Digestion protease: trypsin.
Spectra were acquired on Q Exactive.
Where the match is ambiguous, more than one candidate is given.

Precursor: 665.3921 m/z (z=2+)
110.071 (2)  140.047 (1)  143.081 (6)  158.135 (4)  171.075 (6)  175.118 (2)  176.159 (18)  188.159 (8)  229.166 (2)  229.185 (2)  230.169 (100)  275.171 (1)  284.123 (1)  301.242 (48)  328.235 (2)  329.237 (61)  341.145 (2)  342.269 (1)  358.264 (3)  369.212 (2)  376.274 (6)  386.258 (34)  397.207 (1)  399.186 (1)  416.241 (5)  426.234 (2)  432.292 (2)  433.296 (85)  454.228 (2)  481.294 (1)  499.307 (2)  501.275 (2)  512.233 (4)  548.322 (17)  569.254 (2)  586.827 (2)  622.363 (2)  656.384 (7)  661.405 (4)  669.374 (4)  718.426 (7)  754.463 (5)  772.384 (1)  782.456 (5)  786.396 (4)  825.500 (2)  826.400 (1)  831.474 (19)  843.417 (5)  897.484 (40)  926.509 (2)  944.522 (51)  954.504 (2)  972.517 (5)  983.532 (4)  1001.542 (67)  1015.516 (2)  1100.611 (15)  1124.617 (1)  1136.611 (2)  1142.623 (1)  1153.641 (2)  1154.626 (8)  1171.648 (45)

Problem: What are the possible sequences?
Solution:
1. [TMT6plex]-VGP[Oxidation]P[Oxidation]GIDGK[TMT6plex] - 90%

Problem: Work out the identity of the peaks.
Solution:
  143.081 int. GP[Oxidation]-CO
  171.075 int. GP[Oxidation]
  230.169 whole tag
  284.123 int. GP[Oxidation]P[Oxidation]
  301.242 a1
  329.237 b1
  341.145 int. GP[Oxidation]P[Oxidation]G
  358.264 a2
  376.274 y1
  386.258 b2
  397.207 int. P[Oxidation]P[Oxidation]GI
  399.186 int. P[Oxidation]GID
  416.241 y6++
  433.296 y2
  481.294 b3-H2O
  499.307 b3
  501.275 y8++
  512.233 int. P[Oxidation]P[Oxidation]GID
  548.322 y3
  569.254 int. P[Oxidation]P[Oxidation]GIDG
  656.384 p-H2O++
  661.405 y4
  669.374 b5
  718.426 y5
  754.463 a6
  782.456 b6
  831.474 y6
  897.484 b7
  926.509 y7-H2O
  944.522 y7
  954.504 b8
  983.532 y8-H2O
  1001.542 y8

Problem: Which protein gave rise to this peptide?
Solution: Uncharacterized protein (NEMVEDRAFT_v1g204742, A7S046), residues 726 to 734.

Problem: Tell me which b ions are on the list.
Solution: b1, b2, b3, b5, b6, b7 and b8.

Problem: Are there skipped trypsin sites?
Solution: The peptide contains none.